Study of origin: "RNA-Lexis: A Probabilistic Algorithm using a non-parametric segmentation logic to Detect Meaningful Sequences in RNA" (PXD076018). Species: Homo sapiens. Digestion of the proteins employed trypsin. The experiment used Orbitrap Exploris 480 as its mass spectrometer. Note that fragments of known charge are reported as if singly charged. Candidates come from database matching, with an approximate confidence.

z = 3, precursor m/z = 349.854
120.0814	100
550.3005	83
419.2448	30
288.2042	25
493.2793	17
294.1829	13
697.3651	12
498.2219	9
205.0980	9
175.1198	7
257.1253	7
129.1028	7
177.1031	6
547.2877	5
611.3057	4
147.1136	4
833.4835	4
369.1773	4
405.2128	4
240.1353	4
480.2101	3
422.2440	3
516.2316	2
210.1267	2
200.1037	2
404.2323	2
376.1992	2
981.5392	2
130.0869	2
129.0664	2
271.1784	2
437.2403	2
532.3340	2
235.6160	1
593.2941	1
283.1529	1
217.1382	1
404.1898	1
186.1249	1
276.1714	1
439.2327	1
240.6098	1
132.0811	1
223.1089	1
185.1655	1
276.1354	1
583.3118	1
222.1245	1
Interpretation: EKEELMLR
ID confidence: 0.85
Other contenders: other [0.15]
Calculated monoisotopic mass: 1046.5430 Da | Matched intensity: 23% | Cleavages seen: 4 of 7 | Measured neutral mass: 1046.540 Da | Residues whose order the peaks leave open: E1-E4
Interpreted peaks:
120.0814	100 [none]
550.3005	83 [none]
419.2448	30 [y3]
288.2042	25 [y2]
493.2793	17 [none]
294.1829	13 [none]
697.3651	12 [none]
498.2219	9 [b4-H2O]
205.0980	9 [none]
175.1198	7 [y1]
257.1253	7 [none]
129.1028	7 [none]
177.1031	6 [none]
547.2877	5 [none]
611.3057	4 [b5-H2O]
147.1136	4 [none]
833.4835	4 [none]
369.1773	4 [b3-H2O]
405.2128	4 [none]
240.1353	4 [b2-H2O]
480.2101	3 [none]
422.2440	3 [none]
516.2316	2 [b4]
210.1267	2 [y3 2+]
200.1037	2 [none]
404.2323	2 [none]
376.1992	2 [none]
981.5392	2 [none]
130.0869	2 [none]
129.0664	2 [none]
271.1784	2 [y2-NH3]
437.2403	2 [none]
532.3340	2 [y4]
235.6160	1 [none]
593.2941	1 [none]
283.1529	1 [none]
217.1382	1 [none]
404.1898	1 [none]
186.1249	1 [none]
276.1714	1 [none]
439.2327	1 [none]
240.6098	1 [none]
132.0811	1 [none]
223.1089	1 [none]
185.1655	1 [none]
276.1354	1 [none]
583.3118	1 [none]
222.1245	1 [none]